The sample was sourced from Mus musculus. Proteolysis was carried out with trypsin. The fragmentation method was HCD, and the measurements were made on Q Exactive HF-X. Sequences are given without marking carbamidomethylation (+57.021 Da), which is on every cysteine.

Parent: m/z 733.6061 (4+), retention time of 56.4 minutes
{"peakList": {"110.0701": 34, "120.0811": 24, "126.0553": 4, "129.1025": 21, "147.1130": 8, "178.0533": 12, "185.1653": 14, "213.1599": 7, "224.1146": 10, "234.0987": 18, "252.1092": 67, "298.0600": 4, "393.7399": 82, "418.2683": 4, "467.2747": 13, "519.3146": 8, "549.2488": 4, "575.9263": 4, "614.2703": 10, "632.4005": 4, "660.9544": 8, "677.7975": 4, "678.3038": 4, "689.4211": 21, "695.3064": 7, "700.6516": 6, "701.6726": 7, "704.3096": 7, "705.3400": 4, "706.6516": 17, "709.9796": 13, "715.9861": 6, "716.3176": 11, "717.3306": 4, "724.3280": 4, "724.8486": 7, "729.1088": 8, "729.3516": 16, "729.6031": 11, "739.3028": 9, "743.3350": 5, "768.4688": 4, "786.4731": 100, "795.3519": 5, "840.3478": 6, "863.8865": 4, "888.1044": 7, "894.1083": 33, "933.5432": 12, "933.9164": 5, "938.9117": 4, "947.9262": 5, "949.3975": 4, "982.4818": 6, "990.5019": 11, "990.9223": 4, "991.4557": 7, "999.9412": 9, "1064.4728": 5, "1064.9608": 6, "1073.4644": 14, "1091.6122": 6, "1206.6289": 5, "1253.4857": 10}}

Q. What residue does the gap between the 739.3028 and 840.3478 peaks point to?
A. The interval measures 101.0450 and matches threonine (T), residue mass 101.0477.

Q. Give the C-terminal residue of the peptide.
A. K, that is, lysine.

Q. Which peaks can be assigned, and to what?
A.
147.1130 → y1
418.2683 → y4
519.3146 → y5
632.4005 → y6
689.4211 → y7
786.4731 → y8
393.7399 → y8^2
933.5432 → y9
467.2747 → y9^2
1091.6122 → y11
1206.6289 → y12
982.4818 → y18^2
894.1083 → y25^3
252.1092 → b3
739.3028 → b8
840.3478 → b9
549.2488 → b11^2
677.7975 → b13^2
575.9263 → b16^3
614.2703 → b17^3
999.9412 → b19^2
1073.4644 → b20^2
715.9861 → b20^3
129.1025 → y1-H2O
768.4688 → y8-H2O
234.0987 → b3-H2O
990.9223 → b19-H2O^2
1064.4728 → b20-H2O^2
1064.9608 → b20-NH3^2
224.1146 → a3
729.1088 → precursor-H2O^4
729.3516 → precursor-NH3^4
110.0701 → imm(H)
120.0811 → imm(F)
678.3038 → b13^2 13C
716.3176 → b20^3 13C
729.6031 → precursor-NH3^4 13C

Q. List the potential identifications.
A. GGHPSSSETKEEQNKEDGTFPGLTGTLK [0.99]